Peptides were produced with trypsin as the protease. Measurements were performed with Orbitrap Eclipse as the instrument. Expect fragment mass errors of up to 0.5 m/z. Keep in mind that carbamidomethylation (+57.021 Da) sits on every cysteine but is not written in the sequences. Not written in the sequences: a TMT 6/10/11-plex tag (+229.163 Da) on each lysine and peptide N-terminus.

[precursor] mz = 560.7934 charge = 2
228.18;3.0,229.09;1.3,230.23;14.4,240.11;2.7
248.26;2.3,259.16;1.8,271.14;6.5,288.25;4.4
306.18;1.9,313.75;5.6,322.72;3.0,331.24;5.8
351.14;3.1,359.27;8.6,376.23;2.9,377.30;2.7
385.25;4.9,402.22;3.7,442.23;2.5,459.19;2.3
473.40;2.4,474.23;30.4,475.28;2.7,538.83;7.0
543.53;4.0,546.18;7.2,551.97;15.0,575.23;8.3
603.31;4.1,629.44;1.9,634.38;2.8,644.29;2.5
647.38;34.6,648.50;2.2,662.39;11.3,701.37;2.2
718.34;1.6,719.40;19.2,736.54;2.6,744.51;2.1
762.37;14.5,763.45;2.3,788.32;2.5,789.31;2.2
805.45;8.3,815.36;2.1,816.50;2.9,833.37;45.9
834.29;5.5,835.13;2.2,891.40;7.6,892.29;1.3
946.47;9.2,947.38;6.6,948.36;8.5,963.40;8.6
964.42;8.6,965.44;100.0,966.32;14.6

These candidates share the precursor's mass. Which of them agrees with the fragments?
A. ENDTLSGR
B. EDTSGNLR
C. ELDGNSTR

B, peptide EDTSGNLR. Count of matched b and y ions: 5 for A, 14 for B and 4 for C.

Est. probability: 0.99
Annotated peaks: 230.23 [y4++] | 271.14 [y2-NH3] | 288.25 [y2] | 331.24 [a1] | 359.27 [b1] | 385.25 [y3-NH3] | 402.22 [y3] | 442.23 [y4-NH3] | 459.19 [y4] | 474.23 [b2] | 475.28 [b2 13C] | 551.97 [precursor-H2O++] | 575.23 [b3] | 634.38 [a4] | 644.29 [b4-H2O] | 647.38 [y6] | 648.50 [y6 13C] | 662.39 [b4] | 701.37 [b5-H2O] | 719.40 [b5] | 762.37 [y7] | 763.45 [y7 13C] | 805.45 [a6] | 815.36 [b6-H2O] | 833.37 [b6] | 834.29 [b6 13C] | 946.47 [b7] | 947.38 [b7 13C]